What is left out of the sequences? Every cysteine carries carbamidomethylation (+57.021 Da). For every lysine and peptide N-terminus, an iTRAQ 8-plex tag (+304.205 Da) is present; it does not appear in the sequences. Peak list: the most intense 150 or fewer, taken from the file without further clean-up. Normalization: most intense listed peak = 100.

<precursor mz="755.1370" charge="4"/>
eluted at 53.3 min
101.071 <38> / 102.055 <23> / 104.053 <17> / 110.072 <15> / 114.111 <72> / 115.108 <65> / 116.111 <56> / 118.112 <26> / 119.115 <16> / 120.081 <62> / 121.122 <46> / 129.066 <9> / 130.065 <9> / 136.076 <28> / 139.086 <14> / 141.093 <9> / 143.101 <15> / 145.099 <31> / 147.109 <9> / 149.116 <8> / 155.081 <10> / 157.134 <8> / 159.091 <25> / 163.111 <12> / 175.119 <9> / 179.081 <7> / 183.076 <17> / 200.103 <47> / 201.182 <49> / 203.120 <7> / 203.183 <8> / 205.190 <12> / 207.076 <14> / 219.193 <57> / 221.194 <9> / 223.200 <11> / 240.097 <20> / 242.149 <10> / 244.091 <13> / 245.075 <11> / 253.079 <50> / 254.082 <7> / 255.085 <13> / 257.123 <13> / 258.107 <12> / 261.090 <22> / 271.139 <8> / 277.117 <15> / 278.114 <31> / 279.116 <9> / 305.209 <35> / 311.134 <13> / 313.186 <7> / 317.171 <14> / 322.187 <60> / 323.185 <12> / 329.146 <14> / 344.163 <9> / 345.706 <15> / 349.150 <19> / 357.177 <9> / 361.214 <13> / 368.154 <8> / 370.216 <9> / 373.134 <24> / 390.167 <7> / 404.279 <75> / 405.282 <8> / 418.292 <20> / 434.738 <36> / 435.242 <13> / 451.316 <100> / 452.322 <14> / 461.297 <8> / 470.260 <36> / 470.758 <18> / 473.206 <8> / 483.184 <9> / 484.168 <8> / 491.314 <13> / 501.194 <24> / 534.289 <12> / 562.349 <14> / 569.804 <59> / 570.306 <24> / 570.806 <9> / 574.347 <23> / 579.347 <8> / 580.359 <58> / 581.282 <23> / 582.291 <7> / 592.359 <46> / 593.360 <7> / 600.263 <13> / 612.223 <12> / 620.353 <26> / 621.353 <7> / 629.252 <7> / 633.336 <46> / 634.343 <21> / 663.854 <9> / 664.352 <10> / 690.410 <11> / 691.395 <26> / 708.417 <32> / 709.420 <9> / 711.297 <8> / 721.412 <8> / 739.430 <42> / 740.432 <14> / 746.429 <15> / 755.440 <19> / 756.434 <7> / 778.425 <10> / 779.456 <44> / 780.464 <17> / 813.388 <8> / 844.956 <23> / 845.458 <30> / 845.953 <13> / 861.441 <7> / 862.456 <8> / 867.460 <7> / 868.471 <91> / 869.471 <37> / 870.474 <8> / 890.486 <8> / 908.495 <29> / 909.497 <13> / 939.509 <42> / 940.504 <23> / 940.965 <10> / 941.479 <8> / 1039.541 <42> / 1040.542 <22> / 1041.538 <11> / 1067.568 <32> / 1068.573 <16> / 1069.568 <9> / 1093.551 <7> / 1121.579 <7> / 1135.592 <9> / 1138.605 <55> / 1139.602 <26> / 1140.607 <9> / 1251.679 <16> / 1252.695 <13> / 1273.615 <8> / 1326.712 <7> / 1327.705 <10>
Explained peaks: 451.316: y1 +K; 580.359: y2 +E; 708.417: y3 +Q; 779.456: y4 +A; 908.495: y5 +E; 1039.541: y6 +M; 569.804: y7^2 +V; 404.279: b1 +V; 491.314: b2 +S; 592.359: b3 +T; 739.430: b4 +F; 868.471: b5 +E; 939.509: b6 +A; 1067.568: b7 +Q; 1138.605: b8 +A; 1251.679: b9 +L; 562.349: y2-H2O; 690.410: y3-H2O; 691.395: y3-NH3; 345.706: y3-H2O^2; 890.486: y5-H2O; 574.347: b3-H2O; 721.412: b4-H2O; 1121.579: b8-NH3; 271.139: internal-AQA; 311.134: internal-EAQ-H2O; 313.186: internal-QAL; 329.146: internal-EAQ; 357.177: internal-LQD; 373.134: internal-QDE; 501.194: internal-QDEQ; 101.071: immonium Q; 102.055: immonium E; 104.053: immonium M; 114.111: reporter; 115.108: reporter; 116.111: reporter; 118.112: reporter; 119.115: reporter; 121.122: reporter; 405.282: b1 iso1; 452.322: y1 iso1; 570.306: y7^2 iso1; 570.806: y7^2 iso2; 593.360: b3 iso1; 709.420: y3 iso1; 740.432: b4 iso1; 780.464: y4 iso1; 869.471: b5 iso1; 870.474: b5 iso2; 909.497: y5 iso1; 1040.542: y6 iso1; 1041.538: y6 iso2; 1068.573: b7 iso1; 1069.568: b7 iso2; 1139.602: b8 iso1; 1140.607: b8 iso2
Peptide candidates: {"VSTFEAQALQDEQQVMEAQEK": 0.99}
PTMs: only the fixed ones
Molecular formula: C115[13C]14H209N33[15N]2O45S
Explained intensity: 51%
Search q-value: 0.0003
Protein match: Laminin subunit gamma-1 (C7M84_012048, A0A3R7NXU5)
Position in protein: 1147-1167
Organism: Penaeus vannamei
Precursor neutral mass: 3016.519 Da

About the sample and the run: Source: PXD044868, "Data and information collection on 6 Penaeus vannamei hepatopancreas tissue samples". Biological source: Penaeus vannamei. Sample conditions: material: hepatopancreas; treatment: white spot syndrome virus infection; time: 12 h post infection. For digestion, trypsin was used. Data acquired on Q Exactive HF.